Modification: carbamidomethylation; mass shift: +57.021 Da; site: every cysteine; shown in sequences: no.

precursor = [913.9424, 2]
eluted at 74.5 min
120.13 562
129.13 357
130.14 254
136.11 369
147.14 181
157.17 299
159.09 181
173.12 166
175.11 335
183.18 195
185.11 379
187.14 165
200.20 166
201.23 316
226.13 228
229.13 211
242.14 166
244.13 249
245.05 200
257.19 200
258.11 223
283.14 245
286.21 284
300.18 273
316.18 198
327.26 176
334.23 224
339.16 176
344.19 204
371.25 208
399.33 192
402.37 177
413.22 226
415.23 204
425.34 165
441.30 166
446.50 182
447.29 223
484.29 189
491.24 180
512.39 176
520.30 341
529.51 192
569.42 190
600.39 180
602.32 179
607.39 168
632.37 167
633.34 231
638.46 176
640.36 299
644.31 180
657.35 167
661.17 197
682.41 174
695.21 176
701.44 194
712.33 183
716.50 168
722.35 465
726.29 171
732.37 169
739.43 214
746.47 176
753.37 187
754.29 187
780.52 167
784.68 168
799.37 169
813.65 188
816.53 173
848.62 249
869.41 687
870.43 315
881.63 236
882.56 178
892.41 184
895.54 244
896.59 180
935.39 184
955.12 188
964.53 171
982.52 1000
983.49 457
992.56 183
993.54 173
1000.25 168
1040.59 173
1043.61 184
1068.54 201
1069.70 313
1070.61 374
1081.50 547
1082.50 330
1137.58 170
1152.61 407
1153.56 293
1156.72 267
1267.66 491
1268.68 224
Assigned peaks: 175.11 [y1 +R], 520.30 [y4 +ESE], 722.35 [y6 +SD], 869.41 [y7 +F], 982.52 [y8 +L], 1081.50 [y9 +V], 1152.61 [y10 +A], 1267.66 [y11 +D], 185.11 [b2 +IA], 447.29 [b4 +FD], 746.47 [b7 +LDA], 286.21 [y2-H2O], 964.53 [y8-H2O], 657.35 [b6-H2O], 157.17 [a2 or y1-H2O], 120.13 [imm F], 870.43 [y7 isotope], 983.49 [y8 isotope], 1082.50 [y9 isotope], 1153.56 [y10 isotope], 1268.68 [y11 isotope]
Peptide call: IAFDLDAVLFSDESER (99%)
Precursor error: -1.7 ppm; Measured neutral mass: 1825.870 Da; Order taken from the database: I1-A2, F3-D4, S11-D12, E13-E15

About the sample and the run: The biological source of the sample is Exaiptasia diaphana. Sample conditions: material: host tissue fraction (symbionts removed). Digestion was done with trypsin. The fragmentation method was HCD, and the measurements were made on Orbitrap Fusion Lumos. Fragment m/z values are accurate only to about 0.5.